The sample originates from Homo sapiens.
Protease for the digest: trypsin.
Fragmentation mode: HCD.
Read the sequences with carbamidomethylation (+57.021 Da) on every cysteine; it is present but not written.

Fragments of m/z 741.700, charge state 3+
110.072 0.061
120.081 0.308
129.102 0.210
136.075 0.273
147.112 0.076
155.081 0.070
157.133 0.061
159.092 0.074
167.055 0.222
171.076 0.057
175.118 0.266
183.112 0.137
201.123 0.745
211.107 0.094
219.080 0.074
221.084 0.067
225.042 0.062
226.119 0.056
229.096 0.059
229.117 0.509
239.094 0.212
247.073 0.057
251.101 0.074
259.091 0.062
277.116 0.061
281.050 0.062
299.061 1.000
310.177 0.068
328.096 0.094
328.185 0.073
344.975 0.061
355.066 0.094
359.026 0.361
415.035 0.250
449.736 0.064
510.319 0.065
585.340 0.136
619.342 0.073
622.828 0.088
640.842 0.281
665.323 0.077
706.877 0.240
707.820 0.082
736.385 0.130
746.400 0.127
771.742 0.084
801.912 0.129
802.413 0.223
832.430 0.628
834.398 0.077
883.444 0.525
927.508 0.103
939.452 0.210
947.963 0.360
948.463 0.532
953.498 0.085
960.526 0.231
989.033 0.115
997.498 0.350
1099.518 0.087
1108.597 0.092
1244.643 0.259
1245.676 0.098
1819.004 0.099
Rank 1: EVVEYMVQHFKPQIFGDR with an M+1 precursor
Estimated confidence: highly likely, 90%
Formula: C102H152N26O28S | Matched intensity: 52% | Protein: Protein argonaute-1 (AGO1, Q9UL18) | Taxon: Homo sapiens | Observed mass: 2222.078 Da (M+1 peak) | Residues the ladder does not order: E1-V2, V7-Q8, H9-F10, P12-D17
Peak identities: 175.118 -> y1, 832.430 -> y7, 960.526 -> y8, 1244.643 -> y10, 622.828 -> y10^2+, 736.385 -> y12^2+, 801.912 -> y13^2+, 883.444 -> y14^2+, 947.963 -> y15^2+, 997.498 -> y16^2+, 229.117 -> b2, 328.185 -> b3, 939.452 -> y15-NH3^2+, 211.107 -> b2-H2O, 310.177 -> b3-H2O, 201.123 -> a2, 226.119 -> internal PQ, 110.072 -> imm. H, 120.081 -> imm. F, 136.075 -> imm. Y, 802.413 -> y13^2+ isotope, 948.463 -> y15^2+ isotope